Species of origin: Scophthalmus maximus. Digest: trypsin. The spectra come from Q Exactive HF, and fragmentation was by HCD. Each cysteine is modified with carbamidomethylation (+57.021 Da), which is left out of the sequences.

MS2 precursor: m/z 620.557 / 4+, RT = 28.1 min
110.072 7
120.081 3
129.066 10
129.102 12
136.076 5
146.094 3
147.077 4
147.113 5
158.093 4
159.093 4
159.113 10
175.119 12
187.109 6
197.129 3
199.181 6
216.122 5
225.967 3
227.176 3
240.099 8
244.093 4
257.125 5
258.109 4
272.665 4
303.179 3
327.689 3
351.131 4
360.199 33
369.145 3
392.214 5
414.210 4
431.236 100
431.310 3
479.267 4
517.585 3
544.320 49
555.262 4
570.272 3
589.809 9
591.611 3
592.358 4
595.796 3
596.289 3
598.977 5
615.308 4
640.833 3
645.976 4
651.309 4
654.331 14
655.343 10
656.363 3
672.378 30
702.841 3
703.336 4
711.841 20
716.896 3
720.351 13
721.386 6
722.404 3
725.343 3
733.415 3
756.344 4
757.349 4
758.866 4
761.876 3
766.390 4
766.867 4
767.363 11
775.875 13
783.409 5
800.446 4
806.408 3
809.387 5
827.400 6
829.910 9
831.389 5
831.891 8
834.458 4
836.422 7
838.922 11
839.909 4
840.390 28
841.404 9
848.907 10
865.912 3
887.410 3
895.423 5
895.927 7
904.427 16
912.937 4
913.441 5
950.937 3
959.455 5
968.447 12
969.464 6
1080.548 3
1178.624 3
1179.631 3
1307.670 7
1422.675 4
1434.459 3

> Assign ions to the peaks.
y1 +R (175.119) | y2 +Q (303.179) | y3 +G (360.199) | y4 +A (431.236) | y4^2+ (216.122) | y5 +I (544.320) | y5^2+ (272.665) | y6 +Q (672.378) | y7 +Q (800.446) | y11^2+ (651.309) | b2 +LL (227.176) | b4 +DH (479.267) | b6 +LE (721.386) | b7 +D (836.422) | b10 +KDV (1178.624) | b10^2+ (589.809) | b11 +E (1307.670) | b11^2+ (654.331) | b12 +D (1422.675) | b12^2+ (711.841) | b13^2+ +Q (775.875) | b13^3+ (517.585) | b14^2+ +E (840.390) | b15^2+ +Q (904.427) | b16^2+ +Q (968.447) | b16^3+ (645.976) | y1-NH3 (158.093) | y4-NH3 (414.210) | y6-NH3 (655.343) | y7-NH3 (783.409) | y7-NH3^2+ (392.214) | b12-H2O^2+ (702.841) | b12-NH3^2+ (703.336) | b13-H2O^2+ (766.867) | b13-NH3^2+ (767.363) | b14-H2O^2+ (831.389) | b14-NH3^2+ (831.891) | b15-H2O^2+ (895.423) | b16-H2O^2+ (959.455) | a2 (199.181) | internal-AG (129.066) | internal-QE-H2O (240.099) | internal-DQ (244.093) | internal-QQ (257.125) | internal-QE (258.109) | imm. H (110.072) | b15-H2O^2+ isotope (895.927) | b10 isotope (1179.631)

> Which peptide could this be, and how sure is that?
LLDHLEDKDVEDQEQQIAGQR (prob. 99%)

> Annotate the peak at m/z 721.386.
At m/z 721.386 the ion is b6, which denotes the first 6 residues (LLDHLE), charge 1+.